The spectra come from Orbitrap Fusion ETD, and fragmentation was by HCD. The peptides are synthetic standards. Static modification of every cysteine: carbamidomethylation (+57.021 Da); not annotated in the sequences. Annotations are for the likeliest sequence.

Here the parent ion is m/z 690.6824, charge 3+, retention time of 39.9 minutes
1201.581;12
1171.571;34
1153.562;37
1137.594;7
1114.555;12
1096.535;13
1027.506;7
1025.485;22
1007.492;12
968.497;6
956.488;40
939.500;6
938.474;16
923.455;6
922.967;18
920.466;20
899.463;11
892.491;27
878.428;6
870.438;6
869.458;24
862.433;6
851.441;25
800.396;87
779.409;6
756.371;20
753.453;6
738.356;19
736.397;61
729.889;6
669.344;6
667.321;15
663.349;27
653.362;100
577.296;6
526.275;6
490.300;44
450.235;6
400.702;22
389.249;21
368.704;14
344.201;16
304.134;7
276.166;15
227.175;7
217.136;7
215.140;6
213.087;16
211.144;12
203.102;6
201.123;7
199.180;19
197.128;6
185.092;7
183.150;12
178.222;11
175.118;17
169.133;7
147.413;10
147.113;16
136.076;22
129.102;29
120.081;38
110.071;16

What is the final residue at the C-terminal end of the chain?
R, arginine.

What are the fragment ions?
y(1) +R	175.12
y(2) +T	276.17
y(3) +L	389.25
y(4) +T	490.30
y(5) +Y	653.36
y(6) +M[Oxidation]	800.40
y(6)(2+)	400.70
y(7) +V	899.46
y(7)(2+)	450.24
y(9) +AG	1027.51
y(11) +SS	1201.58
y(17)(2+)	920.47
b(7)	756.37
b(8) +I	869.46
b(9) +S	956.49
b(11) +SA	1114.56
b(12) +G	1171.57
y(6)-CH4SO	736.40
y(6)-CH4SO(2+)	368.70
y(8)-CH4SO	892.49
y(11)-CH4SO	1137.59
b(2)-H2O	213.09
b(6)-H2O	667.32
b(7)-H2O	738.36
b(8)-H2O	851.44
b(9)-H2O	938.47
b(11)-H2O	1096.54
b(12)-H2O	1153.56
a(2)	203.10
parent-CH4SO(3+)	669.34
TL-H2O internal	197.13
IS internal	201.12
TL internal	215.14
GVM[Oxidation] internal	304.13
immonium H	110.07
immonium F	120.08
immonium Y	136.08

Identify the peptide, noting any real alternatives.
ETAFVHAISSAGVM[Oxidation]YTLTR
Chance of being right: 99%

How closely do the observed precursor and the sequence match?
Error +0.1 ppm vs. calculated m/z 690.6823.

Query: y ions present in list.
y1, y2, y3, y4, y5, y6, y7, y9, y11 and y17.

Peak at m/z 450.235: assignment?
m/z 450.235 is due to y(7)(2+), that is, the last 7 residues (VMYTLTR), charge 2+.